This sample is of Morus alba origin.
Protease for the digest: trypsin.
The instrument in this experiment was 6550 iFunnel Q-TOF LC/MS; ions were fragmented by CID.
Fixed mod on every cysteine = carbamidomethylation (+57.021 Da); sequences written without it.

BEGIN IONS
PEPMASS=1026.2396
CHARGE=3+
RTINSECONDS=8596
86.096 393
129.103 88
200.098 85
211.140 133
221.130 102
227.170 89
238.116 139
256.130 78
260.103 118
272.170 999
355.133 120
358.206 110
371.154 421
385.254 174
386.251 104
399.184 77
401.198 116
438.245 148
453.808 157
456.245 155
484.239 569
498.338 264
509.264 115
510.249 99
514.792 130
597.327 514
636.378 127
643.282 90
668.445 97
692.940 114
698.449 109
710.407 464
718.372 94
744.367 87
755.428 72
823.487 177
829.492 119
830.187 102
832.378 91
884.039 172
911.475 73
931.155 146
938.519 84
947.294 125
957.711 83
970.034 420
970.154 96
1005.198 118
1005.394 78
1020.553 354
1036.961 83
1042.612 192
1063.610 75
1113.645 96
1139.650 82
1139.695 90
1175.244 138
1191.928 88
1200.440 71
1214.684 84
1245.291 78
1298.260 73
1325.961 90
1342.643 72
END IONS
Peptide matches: {"[Formyl]-VQDLLLLDVTPLSQGLETAGGVMTVLIPR": "90%"}
Elemental formula: C137H234N34O43S
Monoisotopic mass: 3075.6890 Da
Error: +2.6 ppm
Bonds covered: 17 of 28
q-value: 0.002
Order taken from the database: V1-Q2, P11-E17, G20-V22, T24-V25, P28-R29
Marked peaks:
272.170: y2
484.239: b4
597.327: b5
710.407: b6
371.154: b3
970.034: y19^2+
86.096: imm(L/I)
1020.553: y20^2+
498.338: y4
1042.612: y10
823.487: b7
385.254: y3
456.245: a4
238.116: b2-H2O
829.492: y7
401.198: internal-GLET
698.449: y6
1113.645: y11
1214.684: y12
938.519: b8
256.130: b2